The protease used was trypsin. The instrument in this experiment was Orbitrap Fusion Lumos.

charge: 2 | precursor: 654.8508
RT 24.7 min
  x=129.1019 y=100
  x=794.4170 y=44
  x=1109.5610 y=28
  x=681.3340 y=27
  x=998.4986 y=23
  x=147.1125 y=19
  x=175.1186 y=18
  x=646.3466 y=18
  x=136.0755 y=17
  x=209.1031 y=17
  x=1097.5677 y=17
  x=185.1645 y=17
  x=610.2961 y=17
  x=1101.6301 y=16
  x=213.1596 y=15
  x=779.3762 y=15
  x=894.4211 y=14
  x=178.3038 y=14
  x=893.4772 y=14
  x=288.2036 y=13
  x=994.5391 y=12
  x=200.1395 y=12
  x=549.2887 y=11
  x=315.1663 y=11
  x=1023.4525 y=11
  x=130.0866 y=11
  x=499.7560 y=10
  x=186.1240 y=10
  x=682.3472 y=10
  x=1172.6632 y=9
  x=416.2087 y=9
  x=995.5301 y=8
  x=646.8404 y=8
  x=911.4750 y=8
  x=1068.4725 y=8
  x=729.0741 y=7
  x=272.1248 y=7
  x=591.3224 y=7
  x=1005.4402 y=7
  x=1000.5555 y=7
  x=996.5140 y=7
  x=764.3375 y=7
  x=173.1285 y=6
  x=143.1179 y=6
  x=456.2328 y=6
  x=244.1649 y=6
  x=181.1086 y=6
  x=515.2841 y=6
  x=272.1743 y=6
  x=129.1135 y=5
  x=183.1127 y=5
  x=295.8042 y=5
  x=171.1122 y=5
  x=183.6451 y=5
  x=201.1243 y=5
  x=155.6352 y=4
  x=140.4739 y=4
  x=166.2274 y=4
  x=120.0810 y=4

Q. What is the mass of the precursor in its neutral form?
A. Applying (m/z − 1.00728) × 2 yields 1307.687 Da.

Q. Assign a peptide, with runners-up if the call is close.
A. AKN[Deamidated]TVIATGGYGR
Confidence: 99%

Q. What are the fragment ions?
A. [(175.1186, "y1"), (610.2961, "y6"), (681.3340, "y7"), (794.4170, "y8"), (893.4772, "y9"), (994.5391, "y10"), (1109.5610, "y11"), (200.1395, "b2"), (315.1663, "b3"), (416.2087, "b4"), (515.2841, "b5"), (183.1127, "b2-NH3"), (129.1135, "R immonium"), (136.0755, "Y immonium")]

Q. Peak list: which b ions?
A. b2, b3, b4 and b5.

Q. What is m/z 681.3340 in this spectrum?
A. Peak at m/z 681.3340, assigned y7: the last 7 residues (ATGGYGR), charge 1+.